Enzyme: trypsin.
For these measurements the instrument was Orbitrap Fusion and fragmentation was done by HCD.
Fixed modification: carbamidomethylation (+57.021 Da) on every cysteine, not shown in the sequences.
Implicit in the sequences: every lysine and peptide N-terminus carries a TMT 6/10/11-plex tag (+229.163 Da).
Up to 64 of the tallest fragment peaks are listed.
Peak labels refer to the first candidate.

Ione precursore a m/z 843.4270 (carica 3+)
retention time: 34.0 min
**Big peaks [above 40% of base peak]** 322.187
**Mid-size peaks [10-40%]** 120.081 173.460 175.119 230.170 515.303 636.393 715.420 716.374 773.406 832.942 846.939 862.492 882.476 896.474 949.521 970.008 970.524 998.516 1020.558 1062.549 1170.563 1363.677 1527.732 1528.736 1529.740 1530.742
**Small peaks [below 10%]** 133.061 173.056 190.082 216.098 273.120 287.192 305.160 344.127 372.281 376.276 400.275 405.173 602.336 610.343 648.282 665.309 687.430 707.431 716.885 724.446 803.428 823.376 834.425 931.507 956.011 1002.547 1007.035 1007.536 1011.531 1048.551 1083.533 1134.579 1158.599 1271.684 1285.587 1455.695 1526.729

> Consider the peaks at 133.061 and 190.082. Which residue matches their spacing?
The gap comes to 57.021. The residue that fits is glycine (G), residue mass 57.021.

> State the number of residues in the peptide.
Residues: 22.

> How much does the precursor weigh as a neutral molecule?
Result 2527.259 Da; calc: (m/z − 1.00728) × 3.

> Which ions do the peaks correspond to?
imm. F = 120.08; y_1 = 133.06; y_2-NH3 = 173.06; y_2 = 190.08; int(SGA) = 216.10; cleaved tag = 230.17; int(GQS) = 273.12; y_5 = 405.17; b_9^2 = 610.34; b_12^2 = 773.41; b_6 = 803.43; b_13^2 = 846.94; b_14^2 = 896.47; b_15^2 = 970.01; b_16^2 = 998.52; b_17^2 = 1062.55; b_19^2 = 1134.58

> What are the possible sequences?
SGPFGQIFRPDNFVFGQSGAGN (confidence 99%)

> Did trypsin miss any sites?
No missed sites.

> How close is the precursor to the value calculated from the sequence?
With a calculated m/z of 843.4222, the error comes to +5.7 ppm.

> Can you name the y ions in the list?
y1, y2 and y5.

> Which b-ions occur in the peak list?
b6, b9, b12, b13, b14, b15, b16, b17 and b19.